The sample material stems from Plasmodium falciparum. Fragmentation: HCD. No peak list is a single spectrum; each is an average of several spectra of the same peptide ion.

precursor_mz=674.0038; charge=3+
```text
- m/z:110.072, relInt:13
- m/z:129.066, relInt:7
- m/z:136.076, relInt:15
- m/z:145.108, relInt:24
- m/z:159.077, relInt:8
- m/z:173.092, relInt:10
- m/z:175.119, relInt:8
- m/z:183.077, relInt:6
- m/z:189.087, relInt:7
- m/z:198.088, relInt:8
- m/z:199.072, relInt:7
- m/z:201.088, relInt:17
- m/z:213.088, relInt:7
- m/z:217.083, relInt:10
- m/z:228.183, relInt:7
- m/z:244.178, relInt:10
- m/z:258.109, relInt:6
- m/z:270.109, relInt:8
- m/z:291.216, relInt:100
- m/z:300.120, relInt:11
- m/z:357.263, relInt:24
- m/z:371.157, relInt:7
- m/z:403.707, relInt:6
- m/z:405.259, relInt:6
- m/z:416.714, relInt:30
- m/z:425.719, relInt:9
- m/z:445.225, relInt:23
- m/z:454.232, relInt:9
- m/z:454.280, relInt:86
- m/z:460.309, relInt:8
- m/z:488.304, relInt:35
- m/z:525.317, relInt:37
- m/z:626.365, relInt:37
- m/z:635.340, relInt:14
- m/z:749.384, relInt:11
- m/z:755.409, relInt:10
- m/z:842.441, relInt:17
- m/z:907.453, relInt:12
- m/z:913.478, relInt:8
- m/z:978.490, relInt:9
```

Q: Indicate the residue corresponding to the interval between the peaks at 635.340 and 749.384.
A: Between the peaks lies a gap of 114.044, matching asparagine (N), for which the residue mass is 114.043.

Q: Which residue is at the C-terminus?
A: Residue: lysine (K).

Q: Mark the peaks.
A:
291.22: y1 +K[iTRAQ4plex]
454.28: y2 +Y
525.32: y3 +A
626.37: y4 +T
755.41: y5 +E
842.44: y6 +S
913.48: y7 +A
244.18: b1 +[iTRAQ4plex]-V
357.26: b2 +L
488.30: b3 +M
635.34: b4 +M[Oxidation]
749.38: b5 +N
907.45: b7 +TG
978.49: b8 +A
460.31: a3
129.07: int GA
159.08: int TG
173.09: int TA
183.08: int AE-H2O
189.09: int SE-CO
199.07: int SE-H2O
201.09: int AE
217.08: int SE
258.11: int GAE
136.08: imm Y
145.11: whole tag

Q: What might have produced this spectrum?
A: [iTRAQ4plex]-VLMM[Oxidation]NTGAEASETAYK[iTRAQ4plex] (prob. 98%)

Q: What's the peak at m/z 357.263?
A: m/z 357.263, ion b2, the first 2 residues (VL), charge 1+.

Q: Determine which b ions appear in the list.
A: b1, b2, b3, b4, b5, b7 and b8.

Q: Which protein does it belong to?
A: Ornithine aminotransferase (OAT, Q6LFH8), residues 106 to 121.